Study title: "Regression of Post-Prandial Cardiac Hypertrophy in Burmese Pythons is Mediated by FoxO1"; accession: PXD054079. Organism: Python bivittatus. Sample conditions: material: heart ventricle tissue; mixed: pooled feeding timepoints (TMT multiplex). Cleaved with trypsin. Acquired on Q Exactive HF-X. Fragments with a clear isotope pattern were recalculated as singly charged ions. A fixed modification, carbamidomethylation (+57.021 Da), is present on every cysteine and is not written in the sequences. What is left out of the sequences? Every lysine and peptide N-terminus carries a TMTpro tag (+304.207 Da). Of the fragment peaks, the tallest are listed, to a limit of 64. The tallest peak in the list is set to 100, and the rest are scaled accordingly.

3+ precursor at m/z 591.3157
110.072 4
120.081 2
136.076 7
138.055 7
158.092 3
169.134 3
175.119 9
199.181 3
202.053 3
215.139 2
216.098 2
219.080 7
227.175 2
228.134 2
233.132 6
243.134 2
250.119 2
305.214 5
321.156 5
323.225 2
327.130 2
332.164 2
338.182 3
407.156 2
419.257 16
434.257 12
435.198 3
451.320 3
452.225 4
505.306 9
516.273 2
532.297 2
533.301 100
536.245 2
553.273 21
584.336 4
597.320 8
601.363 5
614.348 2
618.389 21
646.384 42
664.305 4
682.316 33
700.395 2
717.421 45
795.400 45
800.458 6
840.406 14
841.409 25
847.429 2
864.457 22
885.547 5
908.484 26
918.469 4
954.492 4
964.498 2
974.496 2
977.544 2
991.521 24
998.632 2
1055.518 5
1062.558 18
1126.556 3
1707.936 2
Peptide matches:
* NNIAM[+15.9949]ILETNYR, probability 0.99
Modifications: oxidation on M5 | Theoretical neutral mass: 1770.9259 Da | Precursor mass error: -0.4 ppm | Bonds covered: 11 of 11 | Protein's organism: Python bivittatus | Residues the ladder does not order: none
Peak annotations: 533.301 = b2, 717.421 = b4, 795.400 = y6, 646.384 = b3, 682.316 = y5, 908.484 = y7, 991.521 = y8-CH4SO, 864.457 = b5, 553.273 = y4, 618.389 = a3, 1062.558 = y9-CH4SO, 419.257 = b1, 175.119 = y1, 505.306 = a2, 136.076 = imm. Y, 219.080 = internal AM[+15.9949], 800.458 = b5-CH4SO, 321.156 = y2-NH3, 305.214 = cleaved tag, 1055.518 = y8, 664.305 = y5-H2O, 452.225 = y3, 199.181 = internal IL-CO, 158.092 = y1-NH3, 435.198 = y3-NH3, 338.182 = y2, 1126.556 = y9, 228.134 = internal NI, 243.134 = internal LE, 536.245 = y4-NH3, 332.164 = internal IAM[+15.9949], 700.395 = b4-NH3, 847.429 = b5-NH3, 216.098 = internal TN, 215.139 = internal LE-CO, 227.175 = internal IL, 516.273 = b2-NH3, 977.544 = b6